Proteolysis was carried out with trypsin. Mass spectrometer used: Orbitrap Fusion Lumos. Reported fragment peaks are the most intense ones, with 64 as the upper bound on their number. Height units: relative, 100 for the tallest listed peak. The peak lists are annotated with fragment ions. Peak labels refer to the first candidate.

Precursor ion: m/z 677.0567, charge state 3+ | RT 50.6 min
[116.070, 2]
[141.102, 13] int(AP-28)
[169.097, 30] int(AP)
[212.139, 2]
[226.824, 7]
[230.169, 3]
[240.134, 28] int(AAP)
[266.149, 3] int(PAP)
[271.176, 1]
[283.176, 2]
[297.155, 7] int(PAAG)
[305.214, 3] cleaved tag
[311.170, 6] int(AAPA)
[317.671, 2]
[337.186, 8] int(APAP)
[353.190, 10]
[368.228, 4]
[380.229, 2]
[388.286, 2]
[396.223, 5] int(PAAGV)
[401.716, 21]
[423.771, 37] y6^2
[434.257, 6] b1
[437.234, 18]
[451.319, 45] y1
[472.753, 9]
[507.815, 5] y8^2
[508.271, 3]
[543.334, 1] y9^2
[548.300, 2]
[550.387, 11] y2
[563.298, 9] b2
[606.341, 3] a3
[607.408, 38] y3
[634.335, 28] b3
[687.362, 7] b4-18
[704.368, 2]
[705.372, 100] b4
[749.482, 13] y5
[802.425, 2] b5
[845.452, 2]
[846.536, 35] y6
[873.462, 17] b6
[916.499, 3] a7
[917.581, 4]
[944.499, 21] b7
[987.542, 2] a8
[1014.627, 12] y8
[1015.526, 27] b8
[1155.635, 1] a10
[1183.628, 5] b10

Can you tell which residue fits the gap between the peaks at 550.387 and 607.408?
A gap of 57.021 fits glycine (G), residue mass 57.021.

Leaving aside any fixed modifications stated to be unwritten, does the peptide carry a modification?
Yes, a TMTpro tag on the N-terminus, deamidation on Q1 and a TMTpro tag on K16.

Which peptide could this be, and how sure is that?
(tmtpro)-Q(deam)EAAPAAAPAPAAGVK(tmtpro) (very strong, 99%)